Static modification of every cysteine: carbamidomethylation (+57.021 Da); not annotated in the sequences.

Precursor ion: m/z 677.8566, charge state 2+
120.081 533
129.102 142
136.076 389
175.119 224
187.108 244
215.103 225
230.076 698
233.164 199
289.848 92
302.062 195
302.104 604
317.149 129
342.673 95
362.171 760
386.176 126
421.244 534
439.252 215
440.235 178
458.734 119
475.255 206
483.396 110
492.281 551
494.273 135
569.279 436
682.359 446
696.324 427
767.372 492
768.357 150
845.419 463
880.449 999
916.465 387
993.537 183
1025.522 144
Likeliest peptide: (pyro)-QILTAYLEHQR
Reliability: 99%
Bond coverage: 6 of 10
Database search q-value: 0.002
Protein match: DNA topoisomerase 4 subunit A (parC, A0A3S6QUE2)
Protein's organism: Liquorilactobacillus hordei
Observed mass: 1353.699 Da
Residues the ladder does not order: Q1-T4, H9-Q10
Assignments: b5-H2O+ 492.281, b4-H2O+ 421.244, y6+ 845.419, y5+ 682.359, y4+ 569.279, imm Y 136.076, y7+ 916.465, y1+ 175.119, b4+ 439.252, y3+ 440.235, y7++ 458.734

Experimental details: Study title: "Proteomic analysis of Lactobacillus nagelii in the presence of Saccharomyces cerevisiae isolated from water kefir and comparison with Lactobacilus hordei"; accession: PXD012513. Cultures TCA-precipitated, acetone washed, urea lysis with glass-bead disruption, DTT reduction, chloroacetamide alkylation, trypsin digestion, C18 desalting; nanoLC C18 120 min gradient on Q Exactive HF, data-dependent HCD, label-free. Sample conditions: organism: Liquorilactobacillus hordei; strain: TMW 1.1822; material: whole culture cells; treatment: none (single culture); time: 10 hour; medium: water kefir medium. Enzymatic digestion was performed using trypsin. Instrument: Q Exactive HF; fragmentation: HCD.